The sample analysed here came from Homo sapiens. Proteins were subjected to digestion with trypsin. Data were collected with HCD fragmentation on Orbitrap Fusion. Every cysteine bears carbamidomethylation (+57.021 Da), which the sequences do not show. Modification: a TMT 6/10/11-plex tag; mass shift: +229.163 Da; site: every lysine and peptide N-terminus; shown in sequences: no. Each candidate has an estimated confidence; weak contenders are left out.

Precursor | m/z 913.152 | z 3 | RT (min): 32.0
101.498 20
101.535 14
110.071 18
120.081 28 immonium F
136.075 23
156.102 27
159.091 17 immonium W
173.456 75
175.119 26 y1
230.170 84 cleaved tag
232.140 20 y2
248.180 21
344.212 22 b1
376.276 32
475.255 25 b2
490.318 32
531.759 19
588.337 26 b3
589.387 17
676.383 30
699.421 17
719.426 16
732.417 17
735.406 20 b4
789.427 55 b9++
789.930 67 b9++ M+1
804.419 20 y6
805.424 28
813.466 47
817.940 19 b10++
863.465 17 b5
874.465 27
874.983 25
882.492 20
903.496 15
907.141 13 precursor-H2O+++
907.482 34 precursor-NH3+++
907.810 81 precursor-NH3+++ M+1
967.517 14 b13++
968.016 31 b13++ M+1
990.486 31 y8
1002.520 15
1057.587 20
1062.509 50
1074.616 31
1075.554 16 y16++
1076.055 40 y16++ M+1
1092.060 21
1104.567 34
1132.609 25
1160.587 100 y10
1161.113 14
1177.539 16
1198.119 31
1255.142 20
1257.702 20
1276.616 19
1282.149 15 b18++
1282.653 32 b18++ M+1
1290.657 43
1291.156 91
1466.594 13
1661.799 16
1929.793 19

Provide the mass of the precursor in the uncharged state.
2736.434 Da = 3 × (m/z − 1.00728).

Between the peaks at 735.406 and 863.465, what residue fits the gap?
The residue mass of glutamine (Q) is 128.059, which matches the gap of 128.059.

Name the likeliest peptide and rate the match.
NMLFQQNKDGIGEICLWGR [high]